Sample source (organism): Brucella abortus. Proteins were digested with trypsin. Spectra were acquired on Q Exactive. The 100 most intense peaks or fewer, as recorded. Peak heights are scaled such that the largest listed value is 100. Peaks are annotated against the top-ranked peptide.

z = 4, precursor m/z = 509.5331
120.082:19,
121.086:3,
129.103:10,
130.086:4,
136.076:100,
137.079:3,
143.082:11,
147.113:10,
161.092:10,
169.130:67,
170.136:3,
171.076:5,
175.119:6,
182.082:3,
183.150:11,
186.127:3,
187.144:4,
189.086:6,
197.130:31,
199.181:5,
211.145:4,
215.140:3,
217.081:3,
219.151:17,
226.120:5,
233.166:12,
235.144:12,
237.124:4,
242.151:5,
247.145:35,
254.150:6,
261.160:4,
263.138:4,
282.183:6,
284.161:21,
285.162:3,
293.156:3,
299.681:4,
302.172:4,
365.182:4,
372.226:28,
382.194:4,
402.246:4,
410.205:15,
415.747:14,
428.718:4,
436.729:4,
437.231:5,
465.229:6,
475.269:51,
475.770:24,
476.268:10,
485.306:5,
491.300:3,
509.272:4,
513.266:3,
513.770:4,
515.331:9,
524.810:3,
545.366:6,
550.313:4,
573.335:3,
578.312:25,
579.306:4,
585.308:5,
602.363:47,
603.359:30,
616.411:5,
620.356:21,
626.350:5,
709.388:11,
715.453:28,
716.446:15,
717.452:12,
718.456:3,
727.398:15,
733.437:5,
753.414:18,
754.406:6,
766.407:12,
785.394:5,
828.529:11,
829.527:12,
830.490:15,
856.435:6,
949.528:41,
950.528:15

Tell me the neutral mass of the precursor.
Applying (m/z − 1.00728) × 4 yields 2034.103 Da.

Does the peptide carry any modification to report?
No, none.

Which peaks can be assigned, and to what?
y1 (147.113), y3 (372.226), y4 (485.306), y6 (753.414), y8 (949.528), y8^2 (475.269), y9^2 (524.810), y10^2 (573.335), b2 (217.081), b5 (513.266), b6 (626.350), b7 (727.398), y1-18 (129.103), y1-17 (130.086), b7-18 (709.388), b8-18^2 (436.729), a2 (189.086), int(PAL) (282.183), int(MHL) (382.194), int(PVMH) (465.229), int(PVMHL) (578.312), imm Y (136.076), imm Y M+1 (137.079), y8^2 M+1 (475.770), y8^2 M+2 (476.268), y8 M+1 (950.528)

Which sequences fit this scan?
TDKPALTYPVPVMHLPQK
Reliability: 0.99
Other contenders: none in contention

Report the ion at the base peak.
Peak at m/z 136.076, assigned imm Y: the immonium ion of tyrosine.

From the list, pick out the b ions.
b2, b5, b6 and b7.

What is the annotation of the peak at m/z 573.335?
The peak at m/z 573.335 belongs to y10^2, i.e. the last 10 residues (PVPVMHLPQK), charge 2+.

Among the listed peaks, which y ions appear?
y1, y3, y4, y6, y8, y9 and y10.